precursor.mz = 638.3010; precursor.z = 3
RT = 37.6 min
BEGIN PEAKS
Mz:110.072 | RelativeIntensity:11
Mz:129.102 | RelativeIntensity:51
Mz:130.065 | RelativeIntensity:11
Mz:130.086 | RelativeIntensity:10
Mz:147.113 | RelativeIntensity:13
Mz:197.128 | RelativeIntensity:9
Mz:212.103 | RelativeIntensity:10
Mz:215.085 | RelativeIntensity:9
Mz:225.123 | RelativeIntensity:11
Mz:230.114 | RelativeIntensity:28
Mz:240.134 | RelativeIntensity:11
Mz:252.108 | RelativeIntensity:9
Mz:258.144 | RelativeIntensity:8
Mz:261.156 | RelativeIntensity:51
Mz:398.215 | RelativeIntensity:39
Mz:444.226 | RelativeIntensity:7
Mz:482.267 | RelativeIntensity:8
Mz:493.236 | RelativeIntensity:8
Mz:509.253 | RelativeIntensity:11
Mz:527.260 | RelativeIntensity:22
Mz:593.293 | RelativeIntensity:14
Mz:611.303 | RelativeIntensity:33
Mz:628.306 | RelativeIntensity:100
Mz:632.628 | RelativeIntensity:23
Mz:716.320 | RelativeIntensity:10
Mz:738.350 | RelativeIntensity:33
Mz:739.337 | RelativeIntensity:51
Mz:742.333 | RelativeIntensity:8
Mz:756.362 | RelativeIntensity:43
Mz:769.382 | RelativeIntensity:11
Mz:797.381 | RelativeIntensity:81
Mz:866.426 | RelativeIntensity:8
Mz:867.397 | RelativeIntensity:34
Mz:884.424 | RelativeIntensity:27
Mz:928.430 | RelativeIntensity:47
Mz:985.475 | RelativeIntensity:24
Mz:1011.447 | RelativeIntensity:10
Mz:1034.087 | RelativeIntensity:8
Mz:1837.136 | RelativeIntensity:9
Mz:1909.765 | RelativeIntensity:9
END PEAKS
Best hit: (pyro)-QLEKEWMTQQTEHNK
Conf.: 99%
Mods: cyclisation to pyroglutamate on the N-terminus | Theoretical neutral mass: 1911.8785 Da | Share of listed intensity explained: 93% | Cleavages seen: 12 of 14 | Source protein: ATP-dependent RNA helicase SUPV3L1, mitochondrial (SUPV3L1, Q8IYB8) | Position in protein: 750-764 | Organism: Homo sapiens | Neutral mass: 1911.881 Da | Residues the ladder does not order: Q1-L2, E3-K4
Annotated peaks: 628.306 y5 | 797.381 b6 | 129.102 y1-H2O | 739.337 y6-NH3 | 261.156 y2 | 928.430 b7 | 756.362 y6 | 398.215 y3 | 867.397 y7-NH3 | 611.303 b5 | 738.350 y6-H2O | 230.114 int. TQ | 884.424 y7 | 985.475 y8 | 632.628 prec-NH3³⁺ | 527.260 y4 | 593.293 b5-H2O | 147.113 y1 | 110.072 Imm-H | 240.134 int. EK-H2O | 225.123 b2 | 509.253 y4-H2O | 716.320 y11²⁺ | 130.086 y1-NH3 | 1011.447 b8-H2O | 212.103 int. TQ-H2O | 252.108 int. HN | 197.128 a2 | 493.236 y8²⁺ | 482.267 b4 | 258.144 int. EK | 866.426 y7-H2O | 444.226 int. KEW

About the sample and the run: Sampled organism(s): Homo sapiens. The proteins underwent trypsin digestion. Fragmentation = HCD.